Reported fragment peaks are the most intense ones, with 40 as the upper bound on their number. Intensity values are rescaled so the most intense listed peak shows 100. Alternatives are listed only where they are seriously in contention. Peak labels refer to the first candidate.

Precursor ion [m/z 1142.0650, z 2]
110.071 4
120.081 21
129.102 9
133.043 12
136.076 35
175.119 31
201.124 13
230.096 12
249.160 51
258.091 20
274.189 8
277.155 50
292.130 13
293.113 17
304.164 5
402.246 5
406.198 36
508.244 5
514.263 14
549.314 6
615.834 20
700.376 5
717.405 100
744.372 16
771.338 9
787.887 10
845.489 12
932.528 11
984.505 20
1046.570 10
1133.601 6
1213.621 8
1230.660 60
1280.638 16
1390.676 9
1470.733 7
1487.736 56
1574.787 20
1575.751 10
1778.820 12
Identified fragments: imm. F (120.081), imm. C(cam) (133.043), imm. Y (136.076), y1+ (175.119), internal-PC[Carbamidomethyl]-CO (230.096), a2+ (249.160), internal-PC[Carbamidomethyl] (258.091), y2+ (274.189), b2+ (277.155), internal-GFS (292.130), internal-YE (293.113), internal-VGF (304.164), y3+ (402.246), b3+ (406.198), internal-PSNSK (514.263), y4+ (549.314), y11++ (615.834), y6-NH3+ (700.376), y6+ (717.405), y13++ (744.372), y14++ (787.887), y7+ (845.489), y8+ (932.528), y9+ (1046.570), y10+ (1133.601), y11-NH3+ (1213.621), y11+ (1230.660), y12+ (1390.676), y13-NH3+ (1470.733), y13+ (1487.736), y14+ (1574.787)
Peptide: LYEVGFSPC[Carbamidomethyl]PSNSKPAFQVR
Probability: 99%
Next best: none found
Molecular formula: C103H155N27O30S
Calculated mass: 2282.1154 Da
Precursor mass error: +0.0 ppm
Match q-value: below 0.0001
Protein match: Glycylpeptide N-tetradecanoyltransferase (gtt-1, Q7S3C8)
Neutral mass: 2282.115 Da

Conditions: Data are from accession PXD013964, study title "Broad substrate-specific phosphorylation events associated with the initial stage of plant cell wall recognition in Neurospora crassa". Organism of origin: Neurospora crassa. Recorded for this sample: strain: FGSC 2489; genotype: wild type; medium: Vogel's salts, pre-grown on 2% sucrose; treatment: D-galacturonic acid + L-rhamnose; dose: 1 mM each; time: 2 minute. The protease here was trypsin. Instrument | Q Exactive.